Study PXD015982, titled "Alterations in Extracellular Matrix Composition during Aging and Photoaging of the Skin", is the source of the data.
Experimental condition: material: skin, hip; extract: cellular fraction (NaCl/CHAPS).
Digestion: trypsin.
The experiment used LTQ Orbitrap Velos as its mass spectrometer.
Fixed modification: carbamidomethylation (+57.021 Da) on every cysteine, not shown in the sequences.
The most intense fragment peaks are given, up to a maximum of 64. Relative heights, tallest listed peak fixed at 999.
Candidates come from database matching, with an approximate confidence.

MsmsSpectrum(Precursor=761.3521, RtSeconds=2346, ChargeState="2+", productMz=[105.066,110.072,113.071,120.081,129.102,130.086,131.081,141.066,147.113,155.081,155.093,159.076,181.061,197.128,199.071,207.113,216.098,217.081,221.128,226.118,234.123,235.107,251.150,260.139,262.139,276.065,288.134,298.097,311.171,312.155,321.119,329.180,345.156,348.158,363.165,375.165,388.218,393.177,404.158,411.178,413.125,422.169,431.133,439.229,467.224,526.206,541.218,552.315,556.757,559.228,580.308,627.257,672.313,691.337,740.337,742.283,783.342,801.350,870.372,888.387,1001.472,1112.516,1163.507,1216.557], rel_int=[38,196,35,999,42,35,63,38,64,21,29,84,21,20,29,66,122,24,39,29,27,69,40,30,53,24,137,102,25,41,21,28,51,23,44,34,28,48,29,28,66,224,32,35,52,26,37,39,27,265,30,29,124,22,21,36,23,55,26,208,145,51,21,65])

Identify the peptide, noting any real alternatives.
- GTFSQLSELHCDK | 99%

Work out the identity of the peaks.
| m/z | ion |
|---|---|
| 110.072 | imm(H) |
| 120.081 | imm(F) |
| 129.102 | y1-H2O+ |
| 130.086 | y1-NH3+ |
| 131.081 | a2+ |
| 141.066 | b2-H2O+ |
| 147.113 | y1+ |
| 159.076 | b2+ |
| 199.071 | internal SE-H2O |
| 207.113 | internal FS-CO |
| 216.098 | internal SQ |
| 217.081 | internal SE |
| 235.107 | internal FS |
| 251.150 | internal LH |
| 262.139 | y2+ |
| 276.065 | internal CD |
| 288.134 | b3-H2O+ |
| 298.097 | internal HC |
| 311.171 | internal SQL-H2O |
| 329.180 | internal SQL |
| 345.156 | internal FSQ-H2O |
| 363.165 | internal FSQ |
| 375.165 | b4-H2O+ |
| 393.177 | b4+ |
| 404.158 | y3-H2O+ |
| 411.178 | internal LHC |
| 413.125 | internal HCD |
| 422.169 | y3+ |
| 467.224 | internal SELH |
| 526.206 | internal LHCD |
| 541.218 | y4-H2O+ |
| 556.757 | y9-NH3++ |
| 559.228 | y4+ |
| 672.313 | y5+ |
| 783.342 | y6-H2O+ |
| 801.350 | y6+ |
| 870.372 | y7-H2O+ |
| 888.387 | y7+ |
| 1001.472 | y8+ |
| 1216.557 | y10+ |

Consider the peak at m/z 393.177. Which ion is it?
The peak at m/z 393.177 belongs to b4+, i.e. the first 4 residues (GTFS), charge 1+.

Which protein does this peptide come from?
Hemoglobin subunit delta (HBD, P02042), residues 84 to 96.

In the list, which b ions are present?
b2 and b4.